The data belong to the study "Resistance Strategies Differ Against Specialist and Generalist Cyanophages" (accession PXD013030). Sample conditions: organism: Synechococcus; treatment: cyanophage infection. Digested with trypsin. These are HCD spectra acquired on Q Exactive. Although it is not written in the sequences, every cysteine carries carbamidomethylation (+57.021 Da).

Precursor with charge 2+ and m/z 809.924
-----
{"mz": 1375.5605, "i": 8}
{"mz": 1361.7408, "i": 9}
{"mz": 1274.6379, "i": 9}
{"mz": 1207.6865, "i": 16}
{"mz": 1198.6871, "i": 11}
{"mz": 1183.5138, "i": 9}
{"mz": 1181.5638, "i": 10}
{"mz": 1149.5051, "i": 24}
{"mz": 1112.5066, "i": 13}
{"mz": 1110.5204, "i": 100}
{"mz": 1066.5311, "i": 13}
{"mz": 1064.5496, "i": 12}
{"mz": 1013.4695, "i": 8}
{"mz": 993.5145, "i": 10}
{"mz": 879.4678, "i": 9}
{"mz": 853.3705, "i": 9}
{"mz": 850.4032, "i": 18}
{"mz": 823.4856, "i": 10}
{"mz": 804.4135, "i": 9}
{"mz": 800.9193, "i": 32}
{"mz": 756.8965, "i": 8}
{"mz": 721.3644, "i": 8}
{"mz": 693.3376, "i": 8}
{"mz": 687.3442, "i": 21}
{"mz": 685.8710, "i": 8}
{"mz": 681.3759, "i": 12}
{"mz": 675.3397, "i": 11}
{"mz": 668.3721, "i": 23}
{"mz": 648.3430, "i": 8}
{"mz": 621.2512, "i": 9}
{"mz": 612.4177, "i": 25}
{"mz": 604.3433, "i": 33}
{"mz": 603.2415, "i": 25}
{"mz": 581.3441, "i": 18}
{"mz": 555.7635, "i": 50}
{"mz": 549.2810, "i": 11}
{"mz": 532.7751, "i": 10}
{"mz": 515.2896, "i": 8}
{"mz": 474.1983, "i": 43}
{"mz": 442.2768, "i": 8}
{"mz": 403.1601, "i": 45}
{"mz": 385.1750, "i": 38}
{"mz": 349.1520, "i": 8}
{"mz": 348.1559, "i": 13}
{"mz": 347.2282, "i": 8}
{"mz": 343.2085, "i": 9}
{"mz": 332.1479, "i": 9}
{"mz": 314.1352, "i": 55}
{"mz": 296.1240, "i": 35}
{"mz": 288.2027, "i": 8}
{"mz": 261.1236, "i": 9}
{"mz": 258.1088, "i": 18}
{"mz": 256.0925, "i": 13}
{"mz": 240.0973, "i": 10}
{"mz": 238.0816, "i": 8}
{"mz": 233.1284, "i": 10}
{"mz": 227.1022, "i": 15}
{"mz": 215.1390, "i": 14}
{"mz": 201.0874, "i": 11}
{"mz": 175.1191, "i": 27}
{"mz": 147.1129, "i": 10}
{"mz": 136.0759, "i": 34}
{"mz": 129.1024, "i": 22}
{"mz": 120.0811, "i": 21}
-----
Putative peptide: EQYSEEQLPVIKR
Probability correct: 90%
Monoisotopic mass: 1617.8362 Da
Intensity explained: 20%
Backbone bonds with an ion: 4 of 12
Precursor neutral mass: 1617.833 Da
Order not shown by the fragments: E1-Q2, S4-L8, P9-K12
Annotation: Imm-Y = 136.0759, y1+ = 175.1191, b2-H2O+ = 240.0973, b2+ = 258.1088, b3-H2O+ = 403.1601, y5+ = 612.4177, y11++ = 681.3759, prec-H2O++ = 800.9193, y10+ = 1198.6871, y11+ = 1361.7408